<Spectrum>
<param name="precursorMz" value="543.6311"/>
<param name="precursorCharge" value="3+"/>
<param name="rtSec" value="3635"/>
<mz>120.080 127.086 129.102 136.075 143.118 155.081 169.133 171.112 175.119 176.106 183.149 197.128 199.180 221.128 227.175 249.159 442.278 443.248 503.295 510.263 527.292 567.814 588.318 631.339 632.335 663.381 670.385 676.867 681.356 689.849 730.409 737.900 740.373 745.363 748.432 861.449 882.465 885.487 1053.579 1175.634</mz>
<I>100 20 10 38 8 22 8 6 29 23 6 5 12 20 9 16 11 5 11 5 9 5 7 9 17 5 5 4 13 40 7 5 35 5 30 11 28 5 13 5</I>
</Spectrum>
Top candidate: GPLATGLHPDLDLPGR [0.90]
Molecular formula: C72H117N21O22; Theoretical neutral mass: 1627.8682 Da; Precursor mass error: +2.0 ppm; Matched intensity: 22%; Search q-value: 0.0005; Protein: Zinc finger protein GLIS1 (GLIS1, Q8NBF1); Protein positions: 14-29
Fragment annotation: y1 +R 175.119 | y4 +LPG 442.278 | y6 +LD 670.385 | y8 +PD 882.465 | y9^2 +H 510.263 | y13^2 681.356 | y14^2 +L 737.900 | b2 +GP 155.081 | a2 127.086

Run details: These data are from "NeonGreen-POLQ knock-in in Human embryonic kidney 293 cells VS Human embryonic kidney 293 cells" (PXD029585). The sample under study is from Homo sapiens. Sample details: strain: HEK-293T; material: nuclear extract; extract: mNeonGreen-Trap immunoprecipitation. Digest: trypsin. Mass spectrometer: Orbitrap Exploris 480. Fragmentation method: HCD.